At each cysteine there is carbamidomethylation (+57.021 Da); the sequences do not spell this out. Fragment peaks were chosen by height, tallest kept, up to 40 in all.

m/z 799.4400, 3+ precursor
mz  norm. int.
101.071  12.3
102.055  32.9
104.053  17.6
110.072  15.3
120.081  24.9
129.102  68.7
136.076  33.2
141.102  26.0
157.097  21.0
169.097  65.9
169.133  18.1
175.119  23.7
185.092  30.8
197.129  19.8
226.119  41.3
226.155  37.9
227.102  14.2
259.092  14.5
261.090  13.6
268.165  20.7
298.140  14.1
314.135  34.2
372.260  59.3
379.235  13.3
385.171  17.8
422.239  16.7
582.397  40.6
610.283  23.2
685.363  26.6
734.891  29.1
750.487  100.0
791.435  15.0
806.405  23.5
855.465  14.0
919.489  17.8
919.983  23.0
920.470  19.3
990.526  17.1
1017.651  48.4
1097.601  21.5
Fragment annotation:
mz,ion
372.260,y3+ +PKK
582.397,y5+ +PL
750.487,y7+ +PA
1017.651,y10+ +PAV
185.092,b2+ +SP
314.135,b3+ +E
385.171,b4+ +A
610.283,b6+ +PQ
806.405,b8+ +PV
919.489,b9+ +I
990.526,b10+ +A
129.102,y1-H2O+
1097.601,y21-H2O++
157.097,a2+
141.102,internal-AP-CO
169.097,internal-AP
169.133,internal-PV-CO
197.129,internal-PV
226.119,internal-PQ
226.155,internal-PK
227.102,internal-PE
259.092,internal-EE
261.090,internal-ME
268.165,internal-PAV
298.140,internal-PEA
379.235,internal-PAPL
422.239,internal-PQPV
101.071,imm Q
102.055,imm E
104.053,imm M
Candidates:
* SPEAPQPVIAMEEPAVPAPLPKK (confidence 0.90)
Modified residues: none
Molecular formula: C109H178N26O32S
Calculated mass: 2395.2821 Da
Bonds covered: 11 of 22
Source protein: Hematopoietic lineage cell-specific protein (HCLS1, P14317)
Organism: Homo sapiens
Precursor neutral mass: 2395.298 Da
Residues the ladder does not order: S1-P2, P5-Q6, P7-V8, M11-E13, P14-V16, P17-A18, P19-L20, P21-K23

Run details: The sample was prepared from Homo sapiens. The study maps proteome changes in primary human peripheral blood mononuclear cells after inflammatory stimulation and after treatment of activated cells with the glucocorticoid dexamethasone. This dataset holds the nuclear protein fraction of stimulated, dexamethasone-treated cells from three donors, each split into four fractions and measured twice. Conditions of this sample: material: peripheral blood mononuclear cells; treatment: inflammatory stimulation plus dexamethasone; extract: nuclear proteins; method: Q Exactive LC-MS/MS. enzyme=trypsin. Fragmentation mode: HCD.